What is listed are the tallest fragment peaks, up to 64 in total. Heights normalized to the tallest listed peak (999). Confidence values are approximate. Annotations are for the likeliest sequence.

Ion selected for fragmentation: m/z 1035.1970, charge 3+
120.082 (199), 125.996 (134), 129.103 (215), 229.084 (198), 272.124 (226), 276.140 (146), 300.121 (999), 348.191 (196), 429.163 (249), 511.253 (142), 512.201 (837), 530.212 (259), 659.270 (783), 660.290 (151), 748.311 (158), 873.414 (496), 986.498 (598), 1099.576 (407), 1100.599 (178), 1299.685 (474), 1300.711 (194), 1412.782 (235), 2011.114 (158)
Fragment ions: 120.08 (immonium F); 129.10 (y1-18); 229.08 (b2); 272.12 (a3); 300.12 (b3); 348.19 (y3); 429.16 (b4); 511.25 (y4); 512.20 (b5-18); 530.21 (b5); 659.27 (b6-18); 748.31 (b7); 873.41 (y7); 986.50 (y8); 1099.58 (y9); 1299.69 (y11); 1412.78 (y12)
First choice: (+42.01)-ADAETFAFQAEINQLLSLIINTFYSNK, 90%
Formula: C142H215N33O45
Calculated mass: 3102.5550 Da
Error: +4.6 ppm
Matched intensity: 87%
Bond coverage: 12 of 26
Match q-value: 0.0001
Measured neutral mass: 3102.569 Da
Order not fixed by the main ion series: A1-D2, F6-A7, F8-L15, S17-L18, N21-F23, S25-K27

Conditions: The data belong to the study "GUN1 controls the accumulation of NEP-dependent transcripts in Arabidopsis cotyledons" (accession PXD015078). Biological source: Arabidopsis thaliana. Proteins were digested with trypsin. Mass spectrometer used: Q Exactive.